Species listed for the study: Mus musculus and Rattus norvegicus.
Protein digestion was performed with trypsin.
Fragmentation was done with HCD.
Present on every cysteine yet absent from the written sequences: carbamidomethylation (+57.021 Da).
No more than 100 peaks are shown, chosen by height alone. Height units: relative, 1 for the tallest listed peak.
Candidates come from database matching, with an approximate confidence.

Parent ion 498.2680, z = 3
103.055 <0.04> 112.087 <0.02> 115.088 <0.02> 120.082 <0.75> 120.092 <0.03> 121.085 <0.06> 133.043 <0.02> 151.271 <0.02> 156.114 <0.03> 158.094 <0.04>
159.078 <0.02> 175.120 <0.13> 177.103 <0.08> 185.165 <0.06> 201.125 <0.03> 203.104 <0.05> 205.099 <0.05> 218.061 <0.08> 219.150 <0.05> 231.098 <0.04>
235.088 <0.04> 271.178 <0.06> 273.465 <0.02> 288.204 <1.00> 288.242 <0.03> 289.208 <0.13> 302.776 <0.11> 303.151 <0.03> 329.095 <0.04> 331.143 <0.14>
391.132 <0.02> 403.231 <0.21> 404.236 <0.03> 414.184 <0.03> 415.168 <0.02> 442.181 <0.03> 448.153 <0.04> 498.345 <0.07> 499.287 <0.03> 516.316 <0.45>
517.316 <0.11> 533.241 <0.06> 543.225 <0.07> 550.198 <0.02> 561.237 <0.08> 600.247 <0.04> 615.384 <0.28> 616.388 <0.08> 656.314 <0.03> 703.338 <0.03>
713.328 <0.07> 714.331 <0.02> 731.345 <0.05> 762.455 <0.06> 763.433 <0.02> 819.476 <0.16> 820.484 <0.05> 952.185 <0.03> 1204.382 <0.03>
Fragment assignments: 175.12 -> y1 +R; 288.20 -> y2 +L; 403.23 -> y3 +D; 516.32 -> y4 +L; 615.38 -> y5 +V; 762.46 -> y6 +F; 819.48 -> y7 +G; 231.10 -> b2 +TE; 391.13 -> b3 +C; 448.15 -> b4 +G; 561.24 -> b5 +L; 731.35 -> b7 +LG; 158.09 -> y1-NH3; 271.18 -> y2-NH3; 543.23 -> b5-H2O; 656.31 -> b6-H2O; 713.33 -> b7-H2O; 203.10 -> a2; 533.24 -> a5; 177.10 -> int. GF-CO; 205.10 -> int. GF; 218.06 -> int. CG; 331.14 -> int. CGL; 112.09 -> imm(R-NH3); 120.08 -> imm(F); 133.04 -> imm(C(cam)); 121.09 -> imm(F) 13C; 289.21 -> y2 13C; 404.24 -> y3 13C; 517.32 -> y4 13C; 616.39 -> y5 13C; 714.33 -> b7-H2O 13C; 820.48 -> y7 13C
Matches: {"TECGLLGFVLDLR": 0.99}
Modifications: only the fixed ones
Molecular formula: C66H109N17O20S
Matched intensity: 83%
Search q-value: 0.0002
Observed mass: 1491.782 Da
Order not shown by the fragments: T1-E2